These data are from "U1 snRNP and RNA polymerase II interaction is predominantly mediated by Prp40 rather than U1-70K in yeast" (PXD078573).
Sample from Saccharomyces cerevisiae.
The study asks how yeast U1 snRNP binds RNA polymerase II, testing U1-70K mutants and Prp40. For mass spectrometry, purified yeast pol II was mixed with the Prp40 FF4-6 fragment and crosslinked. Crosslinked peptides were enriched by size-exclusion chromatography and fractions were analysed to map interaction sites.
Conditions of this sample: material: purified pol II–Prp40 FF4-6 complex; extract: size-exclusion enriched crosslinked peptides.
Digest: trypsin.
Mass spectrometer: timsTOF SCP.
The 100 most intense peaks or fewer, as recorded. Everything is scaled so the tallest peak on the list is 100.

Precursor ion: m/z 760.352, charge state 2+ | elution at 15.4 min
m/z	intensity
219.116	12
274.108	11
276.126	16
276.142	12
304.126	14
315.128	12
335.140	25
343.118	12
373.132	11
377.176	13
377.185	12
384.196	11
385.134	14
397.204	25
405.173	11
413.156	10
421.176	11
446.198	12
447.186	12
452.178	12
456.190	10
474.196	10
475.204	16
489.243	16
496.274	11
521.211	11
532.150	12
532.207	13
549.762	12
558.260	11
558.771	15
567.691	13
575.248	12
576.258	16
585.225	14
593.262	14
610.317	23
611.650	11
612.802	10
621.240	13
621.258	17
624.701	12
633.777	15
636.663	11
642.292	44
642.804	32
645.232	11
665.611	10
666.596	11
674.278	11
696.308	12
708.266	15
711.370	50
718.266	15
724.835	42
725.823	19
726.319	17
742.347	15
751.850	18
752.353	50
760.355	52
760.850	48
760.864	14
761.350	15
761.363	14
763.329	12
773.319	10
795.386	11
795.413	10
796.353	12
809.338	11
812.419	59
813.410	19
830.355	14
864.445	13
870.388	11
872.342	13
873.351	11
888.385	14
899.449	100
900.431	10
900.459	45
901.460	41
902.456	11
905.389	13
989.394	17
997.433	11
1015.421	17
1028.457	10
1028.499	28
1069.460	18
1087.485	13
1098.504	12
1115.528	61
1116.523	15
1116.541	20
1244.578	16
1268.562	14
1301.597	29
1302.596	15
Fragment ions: y3 397.20, y4 496.27, y5 610.32, y6 711.37, y7 812.42, y8 899.45, y9 1028.50, y10 1115.53, y10++ 558.26, y11 1244.58, y12 1301.60, y13++ 724.84, b2 219.12, b4 405.17, b6 621.26, b8 809.34, y7-NH3 795.39, y10-NH3 1098.50, y10-NH3++ 549.76, y12-H2O++ 642.29, b5-H2O 474.20, b12-H2O 1268.56, a4 377.19, a6 593.26, precursor-NH3++ 751.85, precursor++ 760.36, internal FGES 421.18, precursor++ isotope 760.85, precursor++ 2nd isotope 761.35, y8 isotope 900.46, y8 2nd isotope 901.46, y8 3rd isotope 902.46, y10 isotope 1116.52, y12 isotope 1302.60
Peptide: AFGESESTTNVYSK
Probability: 99%
PTMs: none
Elemental formula: C65H98N16O26
Calculated monoisotopic mass: 1518.6838 Da
Explained intensity: 49%
Bond coverage: 11 of 13
Specificity: one end was not made by the enzyme
Order not shown by the fragments: Y12-K14